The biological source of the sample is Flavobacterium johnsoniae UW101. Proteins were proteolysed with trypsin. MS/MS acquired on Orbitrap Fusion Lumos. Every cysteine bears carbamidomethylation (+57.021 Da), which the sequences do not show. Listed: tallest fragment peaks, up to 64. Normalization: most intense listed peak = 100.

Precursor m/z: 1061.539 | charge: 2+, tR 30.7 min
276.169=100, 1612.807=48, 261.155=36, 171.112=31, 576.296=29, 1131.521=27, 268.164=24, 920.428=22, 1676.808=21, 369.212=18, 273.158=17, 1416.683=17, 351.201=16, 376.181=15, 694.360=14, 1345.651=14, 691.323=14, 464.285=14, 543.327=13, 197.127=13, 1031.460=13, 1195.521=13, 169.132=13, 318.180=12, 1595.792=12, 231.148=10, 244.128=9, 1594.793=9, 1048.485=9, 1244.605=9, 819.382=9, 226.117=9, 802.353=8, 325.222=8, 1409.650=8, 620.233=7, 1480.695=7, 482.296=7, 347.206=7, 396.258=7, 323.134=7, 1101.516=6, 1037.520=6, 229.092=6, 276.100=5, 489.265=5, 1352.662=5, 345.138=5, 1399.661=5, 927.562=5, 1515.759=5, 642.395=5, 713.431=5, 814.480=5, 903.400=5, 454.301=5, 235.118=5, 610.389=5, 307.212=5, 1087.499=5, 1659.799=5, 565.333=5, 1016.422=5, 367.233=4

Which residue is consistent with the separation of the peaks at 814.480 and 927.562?
The residue mass of leucine or isoleucine (L/I) is 113.084, which matches the gap of 113.082.

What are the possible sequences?
  VAFKPVATIM(ox)QTQDSLDNK (confidence 0.99)

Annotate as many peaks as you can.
[(171.11, "b2+"), (244.13, "y2-NH3+"), (261.16, "y2+"), (268.16, "internal-PVA"), (318.18, "b3+"), (325.22, "internal-KPV"), (345.14, "internal-TQD"), (347.21, "internal-AFK"), (369.21, "internal-PVAT"), (376.18, "y3+"), (396.26, "internal-KPVA"), (464.29, "b9++"), (482.30, "internal-PVATI"), (489.27, "y4+"), (543.33, "b5+"), (576.30, "y5+"), (642.40, "b6+"), (691.32, "y6+"), (713.43, "b7+"), (802.35, "y7-NH3+"), (814.48, "b8+"), (819.38, "y7+"), (903.40, "y8-NH3+"), (920.43, "y8+"), (927.56, "b9+"), (1031.46, "y9-NH3+"), (1048.49, "y9+"), (1131.52, "y10-CH4SO+"), (1195.52, "y10+"), (1244.61, "y11-CH4SO+"), (1345.65, "y12-CH4SO+"), (1409.65, "y12+"), (1416.68, "y13-CH4SO+"), (1480.70, "y13+"), (1515.76, "y14-CH4SO+"), (1612.81, "y15-CH4SO+"), (1676.81, "y15+")]

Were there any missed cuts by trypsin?
No.

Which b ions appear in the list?
b2, b3, b5, b6, b7, b8 and b9.